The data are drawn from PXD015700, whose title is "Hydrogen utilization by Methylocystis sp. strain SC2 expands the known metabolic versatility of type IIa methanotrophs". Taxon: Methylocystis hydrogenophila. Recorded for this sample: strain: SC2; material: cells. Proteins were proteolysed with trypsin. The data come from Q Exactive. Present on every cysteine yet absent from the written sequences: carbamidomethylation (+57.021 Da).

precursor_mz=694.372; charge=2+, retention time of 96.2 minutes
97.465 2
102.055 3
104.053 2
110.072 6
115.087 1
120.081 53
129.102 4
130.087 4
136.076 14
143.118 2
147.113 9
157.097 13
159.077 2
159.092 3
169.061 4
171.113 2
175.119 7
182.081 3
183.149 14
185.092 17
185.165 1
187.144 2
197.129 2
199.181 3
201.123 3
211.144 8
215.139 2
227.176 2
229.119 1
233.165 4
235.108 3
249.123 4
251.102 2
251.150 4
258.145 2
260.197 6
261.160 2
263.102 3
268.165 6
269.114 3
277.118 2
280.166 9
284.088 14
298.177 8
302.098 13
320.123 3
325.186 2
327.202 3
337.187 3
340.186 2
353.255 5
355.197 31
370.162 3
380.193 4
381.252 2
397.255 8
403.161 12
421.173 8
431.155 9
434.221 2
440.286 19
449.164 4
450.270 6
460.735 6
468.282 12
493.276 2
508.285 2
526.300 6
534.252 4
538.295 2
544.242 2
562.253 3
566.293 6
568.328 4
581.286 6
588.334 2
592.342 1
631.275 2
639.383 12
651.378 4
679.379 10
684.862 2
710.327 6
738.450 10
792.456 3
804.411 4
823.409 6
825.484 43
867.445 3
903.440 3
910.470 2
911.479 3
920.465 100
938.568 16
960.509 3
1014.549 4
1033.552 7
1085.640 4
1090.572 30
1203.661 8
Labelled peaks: 175.119 = y1, 434.221 = y3, 581.286 = y4, 710.327 = y5, 823.409 = y6, 920.465 = y7, 460.735 = y7²⁺, 1033.552 = y8, 1090.572 = y9, 1203.661 = y10, 185.092 = b2, 298.177 = b3, 355.197 = b4, 468.282 = b5, 903.440 = y7-NH3, 280.166 = b3-H2O, 337.187 = b4-H2O, 450.270 = b5-H2O, 157.097 = a2, 327.202 = a4, 440.286 = a5, 143.118 = internal IG-CO, 171.113 = internal IG, 183.149 = internal PI-CO, 211.144 = internal PI, 249.123 = internal EF-CO, 268.165 = internal PIG, 277.118 = internal EF, 340.186 = internal PLE, 381.252 = internal PIGL, 102.055 = Imm-E, 120.081 = Imm-F
Candidate peptides:
1. SPIGLPLEFCVR: 0.99
Molecular formula: C63H102N16O17S
Theoretical neutral mass: 1386.7330 Da
Cleavages seen: 9 of 11
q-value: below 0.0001
Residues the ladder does not order: S1-P2, C10-V11